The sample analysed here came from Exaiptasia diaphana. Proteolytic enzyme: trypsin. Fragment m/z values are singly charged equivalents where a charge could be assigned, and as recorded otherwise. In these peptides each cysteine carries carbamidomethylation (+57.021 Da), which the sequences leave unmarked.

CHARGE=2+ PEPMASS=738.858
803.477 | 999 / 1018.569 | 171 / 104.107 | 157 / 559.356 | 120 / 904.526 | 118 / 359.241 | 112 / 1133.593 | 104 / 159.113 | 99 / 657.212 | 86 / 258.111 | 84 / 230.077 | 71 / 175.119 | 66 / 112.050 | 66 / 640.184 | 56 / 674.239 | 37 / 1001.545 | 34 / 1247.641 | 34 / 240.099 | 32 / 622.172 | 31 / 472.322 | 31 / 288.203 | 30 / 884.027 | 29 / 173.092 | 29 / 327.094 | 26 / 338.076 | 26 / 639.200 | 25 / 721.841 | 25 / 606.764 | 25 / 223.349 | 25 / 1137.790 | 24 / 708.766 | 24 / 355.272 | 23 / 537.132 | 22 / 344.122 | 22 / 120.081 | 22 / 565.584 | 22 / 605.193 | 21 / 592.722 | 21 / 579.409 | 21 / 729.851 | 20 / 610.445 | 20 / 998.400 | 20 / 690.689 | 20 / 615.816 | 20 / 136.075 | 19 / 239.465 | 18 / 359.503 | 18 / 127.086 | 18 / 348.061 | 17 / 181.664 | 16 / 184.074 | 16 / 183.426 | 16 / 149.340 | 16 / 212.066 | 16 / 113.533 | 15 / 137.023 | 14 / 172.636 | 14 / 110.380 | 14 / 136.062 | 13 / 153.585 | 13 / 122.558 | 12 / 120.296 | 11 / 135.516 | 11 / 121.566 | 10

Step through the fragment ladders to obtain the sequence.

At charge 2+, a precursor m/z of 738.858 gives a neutral mass of 1475.701 Da.

The y series goes from the C-terminus, and its starting value is water plus a proton (19.018):
y1 175.119: +156.101 = R
y2 288.203: +113.084 = L/I
y3 359.241: +71.038 = A
y4 472.322: +113.081 = L/I
y5 559.356: +87.034 = S
y7 803.477: +244.121 = possibly F + P, or L/I + M
y8 904.526: +101.049 = T
y9 1018.569: +114.043 = N
y10 1133.593: +115.024 = D
y11 1247.641: +114.048 = N
Delta (MH+ - last y): 229.07 = possibly D + N

b ladder, read from the N-terminal end, beginning with a proton (1.007):
b2 230.077: +229.070 = possibly D + N
b3 344.122: +114.045 = N
b? 674.239: +330.117 = a gap of unknown composition

So far the sequence reads (229.070 Da)NDNT(244.121 Da)SLALR, with masses in place of the unread parts. Mass does not tell L from I, so L stands for either.

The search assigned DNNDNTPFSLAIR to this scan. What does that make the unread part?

229.070 Da is DN, whose residues add up to 229.070.
244.121 Da is PF, whose residues add up to 244.121.
Peptide mass: 1475.700 Da (calculated).

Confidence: confident, 99%
Interpreted peaks: 120.081 [imm. F]; 175.119 [y(1)]; 212.066 [b(2)-18]; 230.077 [b(2)]; 288.203 [y(2)]; 327.094 [b(3)-17]; 344.122 [b(3)]; 359.241 [y(3)]; 472.322 [y(4)]; 559.356 [y(5)]; 615.816 [y(11)-17^2]; 657.212 [b(6)-17]; 674.239 [b(6)]; 729.851 [p-18^2]; 803.477 [y(7)]; 904.526 [y(8)]; 1001.545 [y(9)-17]; 1018.569 [y(9)]; 1133.593 [y(10)]; 1247.641 [y(11)]